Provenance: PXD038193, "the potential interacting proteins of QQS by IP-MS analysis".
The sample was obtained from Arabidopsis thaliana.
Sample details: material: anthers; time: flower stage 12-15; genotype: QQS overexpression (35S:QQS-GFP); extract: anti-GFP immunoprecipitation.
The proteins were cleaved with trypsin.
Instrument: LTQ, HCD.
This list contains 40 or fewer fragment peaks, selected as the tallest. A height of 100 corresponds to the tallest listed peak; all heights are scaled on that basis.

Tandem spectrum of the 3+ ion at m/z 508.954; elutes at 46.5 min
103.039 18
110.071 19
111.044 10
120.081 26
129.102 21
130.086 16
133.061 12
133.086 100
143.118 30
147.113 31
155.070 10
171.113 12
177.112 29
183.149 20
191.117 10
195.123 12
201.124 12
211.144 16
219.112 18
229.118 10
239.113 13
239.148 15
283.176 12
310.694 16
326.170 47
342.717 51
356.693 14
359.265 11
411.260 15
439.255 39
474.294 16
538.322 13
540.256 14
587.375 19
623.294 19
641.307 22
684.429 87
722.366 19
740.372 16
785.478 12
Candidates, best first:
1) GLTHMTVTPLDLVK (99%)
Peptide ends: one end was not made by the enzyme
Ion assignments: 684.429 is y6, 342.717 is y6^2+, 326.170 is int(PLD), 439.255 is int(PLDL), 147.113 is y1, 143.118 is a2, 641.307 is b6, 129.102 is y1-H2O, 183.149 is int(PL-CO), 722.366 is b7-H2O, 110.071 is imm. H, 623.294 is b6-H2O, 587.375 is y5, 740.372 is b7, 474.294 is y4, 130.086 is y1-NH3, 211.144 is int(PL), 411.260 is int(VTPL), 540.256 is b5, 239.113 is int(TH), 538.322 is int(PLDLV), 171.113 is b2, 201.124 is int(TV), 785.478 is y7, 359.265 is y3, 229.118 is int(LD)